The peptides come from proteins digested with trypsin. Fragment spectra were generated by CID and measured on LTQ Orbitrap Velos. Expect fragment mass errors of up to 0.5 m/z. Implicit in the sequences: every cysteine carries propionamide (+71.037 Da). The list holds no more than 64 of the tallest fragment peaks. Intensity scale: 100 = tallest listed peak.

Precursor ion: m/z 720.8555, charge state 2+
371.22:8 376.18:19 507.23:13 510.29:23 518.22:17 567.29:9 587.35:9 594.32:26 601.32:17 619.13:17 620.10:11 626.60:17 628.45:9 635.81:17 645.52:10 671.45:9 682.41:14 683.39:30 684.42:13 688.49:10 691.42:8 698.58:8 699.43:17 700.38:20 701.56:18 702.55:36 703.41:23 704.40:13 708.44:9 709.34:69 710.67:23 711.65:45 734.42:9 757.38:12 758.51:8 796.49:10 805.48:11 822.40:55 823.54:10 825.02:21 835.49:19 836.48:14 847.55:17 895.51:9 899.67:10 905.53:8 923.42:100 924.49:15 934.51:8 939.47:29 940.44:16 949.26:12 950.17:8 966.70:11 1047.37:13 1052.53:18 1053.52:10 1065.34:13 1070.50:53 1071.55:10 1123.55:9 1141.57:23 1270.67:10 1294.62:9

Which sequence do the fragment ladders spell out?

Precursor (2+) at m/z 720.8555: neutral mass 1439.696 Da.

y series, reading in from the C-terminus, initial value water plus a proton (19.018):
y? 376.18: +357.16 = a gap, not read here
y? 507.23: +131.05 = M
y? 594.32: +87.09 = S
y? 709.34: +115.02 = D
y? 822.40: +113.06 = L/I
y? 923.42: +101.02 = T
y? 1070.50: +147.08 = F
y? 1141.57: +71.07 = A
y? 1270.67: +129.10 = E
Delta (MH+ - last y): 170.03 = possibly A + V, or G + L/I (order not shown)

b series, read from the N-terminus, beginning at a proton (1.007):
b? 371.22: +370.21 = a gap, not read here
b? 518.22: +147.00 = F
b? 847.55: +329.33 = a gap, not read here
b? 934.51: +86.96 = S
b? 1294.62: +360.11 = possibly C(+71.04) + W (order not shown)
Delta (MH+ - H2O - last b): 128.07 = K/Q

Joining the ladders at b 1294.62 and y 376.18: 229.09 = possibly D + N, or K/Q + T (order not shown)

From these steps alone: {170.03}EAFTLDSM{229.09}(K/Q). L stands for leucine or isoleucine, which have the same mass.

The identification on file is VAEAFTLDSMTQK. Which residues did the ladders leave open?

170.03 = VA (calculated 170.106)
229.09 = TQ (calculated 229.106)
Its calculated mass is 1439.697 Da, and the precursor gives 1439.696.

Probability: 0.99
Peak labels: 371.22 is b4+, 376.18 is y3+, 507.23 is y4+, 518.22 is b5+, 594.32 is y5+, 601.32 is b6-H2O+, 635.81 is y11++, 671.45 is y12++, 709.34 is y6+, 711.65 is parent-H2O++, 822.40 is y7+, 823.54 is y7+ isotope, 847.55 is b8+, 923.42 is y8+, 924.49 is y8+ isotope, 934.51 is b9+, 1052.53 is y9-H2O+, 1070.50 is y9+, 1071.55 is y9+ isotope, 1123.55 is y10-H2O+, 1141.57 is y10+, 1270.67 is y11+, 1294.62 is b12+